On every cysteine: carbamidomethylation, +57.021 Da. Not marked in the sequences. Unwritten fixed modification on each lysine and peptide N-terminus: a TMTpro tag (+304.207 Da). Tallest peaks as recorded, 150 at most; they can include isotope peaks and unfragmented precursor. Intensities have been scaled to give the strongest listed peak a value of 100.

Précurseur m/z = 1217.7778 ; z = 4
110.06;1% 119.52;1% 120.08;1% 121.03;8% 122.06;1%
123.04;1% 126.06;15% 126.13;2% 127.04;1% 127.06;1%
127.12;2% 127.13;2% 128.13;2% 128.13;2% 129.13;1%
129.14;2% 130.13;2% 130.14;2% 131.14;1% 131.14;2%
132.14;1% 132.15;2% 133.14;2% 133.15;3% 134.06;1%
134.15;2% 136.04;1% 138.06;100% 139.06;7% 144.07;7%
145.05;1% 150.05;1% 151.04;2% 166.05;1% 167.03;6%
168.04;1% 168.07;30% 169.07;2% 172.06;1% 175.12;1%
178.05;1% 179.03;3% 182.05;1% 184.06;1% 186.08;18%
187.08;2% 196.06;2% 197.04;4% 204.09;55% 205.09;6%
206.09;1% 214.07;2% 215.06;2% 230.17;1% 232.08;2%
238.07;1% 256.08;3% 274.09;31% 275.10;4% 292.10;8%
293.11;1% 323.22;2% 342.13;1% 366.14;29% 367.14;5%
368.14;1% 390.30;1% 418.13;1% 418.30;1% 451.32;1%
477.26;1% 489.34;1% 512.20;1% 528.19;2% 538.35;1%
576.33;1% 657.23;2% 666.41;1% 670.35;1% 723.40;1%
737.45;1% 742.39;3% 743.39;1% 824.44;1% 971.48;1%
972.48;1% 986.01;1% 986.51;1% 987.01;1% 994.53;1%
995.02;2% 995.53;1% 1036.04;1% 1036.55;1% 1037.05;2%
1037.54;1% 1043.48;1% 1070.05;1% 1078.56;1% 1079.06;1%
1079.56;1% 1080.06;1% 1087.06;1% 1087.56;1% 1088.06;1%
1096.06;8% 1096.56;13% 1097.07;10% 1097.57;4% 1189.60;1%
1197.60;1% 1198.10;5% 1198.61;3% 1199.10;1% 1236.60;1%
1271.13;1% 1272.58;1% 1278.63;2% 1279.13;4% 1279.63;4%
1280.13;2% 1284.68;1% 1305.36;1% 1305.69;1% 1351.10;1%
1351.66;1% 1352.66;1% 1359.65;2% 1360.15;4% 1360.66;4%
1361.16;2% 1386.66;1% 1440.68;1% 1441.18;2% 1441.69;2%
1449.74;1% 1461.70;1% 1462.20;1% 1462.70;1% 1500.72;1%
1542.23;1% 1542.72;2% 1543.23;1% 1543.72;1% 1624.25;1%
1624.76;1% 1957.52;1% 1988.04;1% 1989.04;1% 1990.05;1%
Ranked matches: no peptide assigned
Neutral mass: 4867.082 Da

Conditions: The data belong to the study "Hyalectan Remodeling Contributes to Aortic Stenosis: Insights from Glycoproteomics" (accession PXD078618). The specimen is from Homo sapiens. Sample details: material: aortic valve leaflet; extract: guanidine HCl extract, glycopeptide enriched (HILIC-Z); multiplexed groups: control valve, noncalcified and calcified regions of diseased valve, pooled reference. Protein digestion was performed with trypsin. These are HCD spectra acquired on Orbitrap Ascend.